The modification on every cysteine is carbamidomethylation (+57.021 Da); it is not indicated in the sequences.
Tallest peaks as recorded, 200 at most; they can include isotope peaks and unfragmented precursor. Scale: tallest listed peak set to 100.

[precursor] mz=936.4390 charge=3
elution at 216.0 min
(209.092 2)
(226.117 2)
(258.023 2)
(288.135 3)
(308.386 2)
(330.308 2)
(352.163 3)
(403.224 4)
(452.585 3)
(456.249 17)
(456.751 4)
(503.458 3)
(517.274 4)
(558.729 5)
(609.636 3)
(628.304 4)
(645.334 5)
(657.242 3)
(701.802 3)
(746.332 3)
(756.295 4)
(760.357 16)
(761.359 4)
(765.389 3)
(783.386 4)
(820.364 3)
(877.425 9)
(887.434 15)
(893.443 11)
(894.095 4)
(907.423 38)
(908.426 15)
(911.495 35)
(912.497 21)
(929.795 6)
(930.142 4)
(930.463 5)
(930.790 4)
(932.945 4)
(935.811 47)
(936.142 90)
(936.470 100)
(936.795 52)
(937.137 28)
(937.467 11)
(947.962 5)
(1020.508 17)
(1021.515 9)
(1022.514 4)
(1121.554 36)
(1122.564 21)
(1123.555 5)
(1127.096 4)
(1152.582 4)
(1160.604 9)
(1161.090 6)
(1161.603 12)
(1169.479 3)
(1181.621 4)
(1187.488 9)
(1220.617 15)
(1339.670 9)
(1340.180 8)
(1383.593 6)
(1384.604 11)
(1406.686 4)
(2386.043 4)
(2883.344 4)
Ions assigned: 403.224 y4, 517.274 y5, 645.334 y6, 760.357 y7, 907.423 y8, 1020.508 y9, 1121.554 y10, 1220.617 y11, 1406.686 y12, 1187.488 b16, 628.304 y6-NH3, 657.242 b9-H2O, 756.295 b10-H2O, 1169.479 b16-H2O, 1383.593 b18-H2O, 1384.604 b18-NH3, 288.135 int. TW, 761.359 y7 13C, 908.426 y8 13C, 1021.515 y9 13C, 1022.514 y9 13C2, 1122.564 y10 13C
Possible peptides: {"SGGCGAGAGVGGGNGALTWVTLFDQNNAAK": 0.90}
PTMs: only the fixed ones
Chemical formula: C118H183N37O41S
Calculated mass: 2806.3093 Da
Matched intensity: 29%
Stretches of unproven order: S1-A16, L17-T18, N27-K30

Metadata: Source species: Homo sapiens. The sample: strain: K562; treatment: none (nuclear proteome); extract: nuclear extract, FASP digest; method: label-free, SAX fractionation; fraction: SAX pH 6. Proteolysis: trypsin. Ions fragmented via HCD.